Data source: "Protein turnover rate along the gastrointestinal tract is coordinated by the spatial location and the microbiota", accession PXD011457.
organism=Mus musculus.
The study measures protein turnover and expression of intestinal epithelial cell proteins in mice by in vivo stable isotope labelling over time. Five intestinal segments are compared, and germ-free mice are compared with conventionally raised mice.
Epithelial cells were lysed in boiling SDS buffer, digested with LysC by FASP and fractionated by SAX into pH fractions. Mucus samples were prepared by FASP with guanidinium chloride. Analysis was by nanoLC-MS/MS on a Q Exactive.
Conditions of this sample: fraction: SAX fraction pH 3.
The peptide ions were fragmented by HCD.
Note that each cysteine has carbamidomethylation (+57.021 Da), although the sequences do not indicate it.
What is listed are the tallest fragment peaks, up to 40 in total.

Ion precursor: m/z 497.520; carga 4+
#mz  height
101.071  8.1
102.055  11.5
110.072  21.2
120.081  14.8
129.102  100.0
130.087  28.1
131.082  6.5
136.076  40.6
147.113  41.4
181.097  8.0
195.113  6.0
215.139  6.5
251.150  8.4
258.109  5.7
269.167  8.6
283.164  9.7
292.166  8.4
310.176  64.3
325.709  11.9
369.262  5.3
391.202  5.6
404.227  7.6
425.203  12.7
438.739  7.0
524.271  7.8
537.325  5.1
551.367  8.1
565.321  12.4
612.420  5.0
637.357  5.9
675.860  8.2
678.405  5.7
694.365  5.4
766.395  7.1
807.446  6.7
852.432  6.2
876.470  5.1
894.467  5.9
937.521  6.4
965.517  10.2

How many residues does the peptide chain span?
Residues: 17.

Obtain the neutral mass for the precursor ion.
1986.051 Da = 4 × (m/z − 1.00728).

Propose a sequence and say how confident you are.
{"LHRASLESAKQELVDYK": "99%"}

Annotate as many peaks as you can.
101.071 Imm-Q, 102.055 Imm-E, 110.072 Imm-H, 129.102 y1-H2O, 130.087 y1-NH3, 136.076 Imm-Y, 147.113 y1, 251.150 b2, 258.109 internal QE, 283.164 b5^2, 292.166 y2-H2O, 310.176 y2, 404.227 b7^2, 425.203 y3, 438.739 b8-H2O^2, 524.271 y4, 537.325 a5, 565.321 b5, 637.357 y5, 675.860 b12^2, 678.405 b6, 766.395 y6, 807.446 b7, 876.470 b8-H2O, 937.521 a9, 965.517 b9

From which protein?
Golgin subfamily A member 5 (Golga5, Q9QYE6), residues 414 to 430.

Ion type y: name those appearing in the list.
y1, y2, y3, y4, y5 and y6.

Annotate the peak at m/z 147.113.
Identity of m/z 147.113: y1 - the last residue (K), charge 1+.